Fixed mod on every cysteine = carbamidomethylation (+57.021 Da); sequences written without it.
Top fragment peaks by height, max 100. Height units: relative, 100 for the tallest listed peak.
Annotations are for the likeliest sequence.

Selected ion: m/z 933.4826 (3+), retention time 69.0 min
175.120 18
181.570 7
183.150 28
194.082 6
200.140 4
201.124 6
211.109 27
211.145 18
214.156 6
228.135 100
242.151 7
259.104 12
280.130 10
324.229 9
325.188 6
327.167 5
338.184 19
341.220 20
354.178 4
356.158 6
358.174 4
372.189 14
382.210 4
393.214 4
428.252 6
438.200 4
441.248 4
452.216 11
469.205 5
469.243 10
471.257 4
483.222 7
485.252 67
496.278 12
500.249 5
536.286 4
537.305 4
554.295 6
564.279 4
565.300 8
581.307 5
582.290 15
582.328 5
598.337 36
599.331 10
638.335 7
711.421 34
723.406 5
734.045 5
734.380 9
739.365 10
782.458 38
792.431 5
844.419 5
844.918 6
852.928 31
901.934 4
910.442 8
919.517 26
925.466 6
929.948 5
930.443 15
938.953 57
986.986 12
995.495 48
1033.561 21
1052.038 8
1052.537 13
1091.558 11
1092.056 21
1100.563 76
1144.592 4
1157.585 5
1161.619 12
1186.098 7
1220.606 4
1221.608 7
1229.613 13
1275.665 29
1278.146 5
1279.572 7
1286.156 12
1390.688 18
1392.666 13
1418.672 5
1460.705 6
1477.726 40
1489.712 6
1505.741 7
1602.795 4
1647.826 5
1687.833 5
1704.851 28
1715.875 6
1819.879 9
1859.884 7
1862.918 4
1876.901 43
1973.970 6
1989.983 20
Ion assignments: 175.120: y1; 338.184: y2; 485.252: y3; 598.337: y4; 711.421: y5; 782.458: y6; 919.517: y7; 1033.561: y8; 1161.619: y9; 1275.665: y10; 638.335: y10(2+); 1390.688: y11; 1477.726: y12; 739.365: y12(2+); 1647.826: y13; 1704.851: y14; 852.928: y14(2+); 1819.879: y15; 910.442: y15(2+); 1876.901: y16; 938.953: y16(2+); 1989.983: y17; 995.495: y17(2+); 1052.038: y18(2+); 1100.563: y19(2+); 1186.098: y21(2+); 1229.613: y22(2+); 1286.156: y23(2+); 228.135: b2; 341.220: b3; 428.252: b4; 1144.592: y9-NH3; 1460.705: y12-NH3; 1687.833: y14-NH3; 844.419: y14-NH3(2+); 901.934: y15-NH3(2+); 1859.884: y16-NH3; 929.948: y16-H2O(2+); 930.443: y16-NH3(2+); 986.986: y17-NH3(2+); 1091.558: y19-H2O(2+); 1220.606: y22-H2O(2+); 211.109: b2-NH3; 582.290: b6-NH3; 792.431: b8-NH3; 1092.056: b21-H2O(2+); 200.140: a2; 183.150: int. PI-CO; 201.124: int. LS; 211.145: int. PI; 214.156: int. QL-CO; 242.151: int. QL; 259.104: int. SGN; 324.229: int. PIL; 325.188: int. NPI; 356.158: int. SGNP; 372.189: int. LSGN; 382.210: int. GNPI; 496.278: int. PILGD; 537.305: int. LIFY; 844.918: y14-NH3(2+) 13C; 1052.537: y18(2+) 13C
Call: VQLSGNPILGDGK[Acetyl]SDNQNHALIFYR
ID confidence: very strong
Precursor mass error: +4.0 ppm
Backbone bonds with an ion: 22 of 24
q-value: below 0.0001
Neutral mass: 2797.426 Da
Residues whose order the peaks leave open: V1-Q2, G5-N6

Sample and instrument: The sample was taken from Saccharomyces cerevisiae. The study measures how much alanine is wrongly incorporated into yeast proteins when cells express one of 57 alanine tRNAs with altered anticodons. Each strain carries a single-copy plasmid with one tRNA variant under doxycycline induction, and the proteome is analysed by LC-MS/MS to detect substitutions of the codon-specified amino acid by alanine. The sample: material: cells; medium: medium lacking leucine and uracil. Enzymatic digestion was performed using trypsin. Which instrument and fragmentation? Orbitrap Eclipse and HCD.